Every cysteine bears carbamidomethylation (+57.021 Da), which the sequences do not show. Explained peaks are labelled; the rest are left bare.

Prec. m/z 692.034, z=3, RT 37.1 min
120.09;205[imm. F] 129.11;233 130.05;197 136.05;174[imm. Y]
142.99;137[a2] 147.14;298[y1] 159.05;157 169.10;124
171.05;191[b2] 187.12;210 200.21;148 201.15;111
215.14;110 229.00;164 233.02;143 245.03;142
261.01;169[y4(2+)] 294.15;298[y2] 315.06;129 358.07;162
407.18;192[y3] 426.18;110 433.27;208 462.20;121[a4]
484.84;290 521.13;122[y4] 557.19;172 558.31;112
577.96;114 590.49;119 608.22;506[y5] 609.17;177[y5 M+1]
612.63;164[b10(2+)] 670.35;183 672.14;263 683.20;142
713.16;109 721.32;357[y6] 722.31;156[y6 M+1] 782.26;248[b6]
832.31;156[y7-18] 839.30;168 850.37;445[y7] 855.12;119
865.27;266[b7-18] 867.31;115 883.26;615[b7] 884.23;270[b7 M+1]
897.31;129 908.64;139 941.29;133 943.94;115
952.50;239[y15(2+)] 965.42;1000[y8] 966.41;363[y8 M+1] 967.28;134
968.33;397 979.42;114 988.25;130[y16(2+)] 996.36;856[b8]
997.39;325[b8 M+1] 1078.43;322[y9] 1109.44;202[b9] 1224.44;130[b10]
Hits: {"VAYRYETLLDELSNIFK": 0.99}
Cleavages seen: 13 of 16 | Measured neutral mass: 2073.080 Da | Residues the ladder does not order: Y3-E6

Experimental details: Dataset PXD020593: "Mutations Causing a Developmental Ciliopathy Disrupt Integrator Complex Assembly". The study's record names Drosophila melanogaster and Homo sapiens. The study identifies INTS13 germline variants in families with an oral-facial-digital ciliopathy and tests how they affect Integrator complex assembly. These runs are affinity pull-downs from nuclear extracts of S2 cells expressing tagged wild-type INTS13, the two patient-derived INTS13 variants, or INTS15, compared with control pull-downs, to identify co-purifying Integrator subunits. Sample conditions: strain: S2. Protease for the digest: trypsin. Data were collected on Orbitrap Fusion. Low-resolution MS/MS; allow 0.5 m/z on fragment masses.